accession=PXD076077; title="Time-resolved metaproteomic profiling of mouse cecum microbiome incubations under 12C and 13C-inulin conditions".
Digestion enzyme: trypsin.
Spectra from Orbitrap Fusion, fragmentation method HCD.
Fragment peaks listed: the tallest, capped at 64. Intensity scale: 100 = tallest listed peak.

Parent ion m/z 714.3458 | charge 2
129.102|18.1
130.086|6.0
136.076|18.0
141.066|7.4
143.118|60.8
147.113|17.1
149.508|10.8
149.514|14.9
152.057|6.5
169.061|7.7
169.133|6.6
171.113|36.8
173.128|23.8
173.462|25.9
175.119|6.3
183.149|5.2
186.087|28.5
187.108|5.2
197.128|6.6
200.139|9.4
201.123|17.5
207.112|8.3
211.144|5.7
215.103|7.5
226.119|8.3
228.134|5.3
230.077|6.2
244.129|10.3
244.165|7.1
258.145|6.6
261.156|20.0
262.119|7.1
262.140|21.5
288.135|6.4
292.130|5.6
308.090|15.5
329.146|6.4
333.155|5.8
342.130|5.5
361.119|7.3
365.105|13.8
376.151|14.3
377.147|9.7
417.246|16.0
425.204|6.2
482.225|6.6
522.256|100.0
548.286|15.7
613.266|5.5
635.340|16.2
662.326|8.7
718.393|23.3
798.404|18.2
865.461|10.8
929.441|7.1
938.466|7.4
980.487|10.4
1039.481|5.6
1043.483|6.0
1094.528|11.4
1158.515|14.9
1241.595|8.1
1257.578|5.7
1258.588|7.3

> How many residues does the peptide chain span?
12 residues long.

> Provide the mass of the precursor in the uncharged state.
First m/z − 1.00728, then × 2: 1426.677 Da.

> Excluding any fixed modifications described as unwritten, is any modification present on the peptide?
Nope.

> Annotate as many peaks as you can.
147.113	y1
262.140	y2
425.204	y3
522.256	y4
635.340	y5
798.404	y6
929.441	y7
1043.483	y8
1158.515	y9
1257.578	y10
171.113	b2
129.102	y1-H2O
130.086	y1-NH3
244.129	y2-H2O
482.225	b5-NH3
613.266	b6-NH3
143.118	a2
183.149	LP-CO internal
187.108	VD-CO internal
211.144	LP internal
215.103	VD internal
230.077	DN internal
329.146	VDN internal
361.119	DNM internal
376.151	PYD internal
136.076	imm. Y
1258.588	y10 isotope

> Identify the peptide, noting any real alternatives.
GIVDNMYLPYDK
ID confidence: very strong, 99%
Alternative assignments: none found

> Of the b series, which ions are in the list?
b2.

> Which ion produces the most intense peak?
The ion observed at m/z 522.256 is y4. It represents the last 4 residues (PYDK), charge 1+.

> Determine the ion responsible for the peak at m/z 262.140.
Identity of m/z 262.140: y2 - the last 2 residues (DK), charge 1+.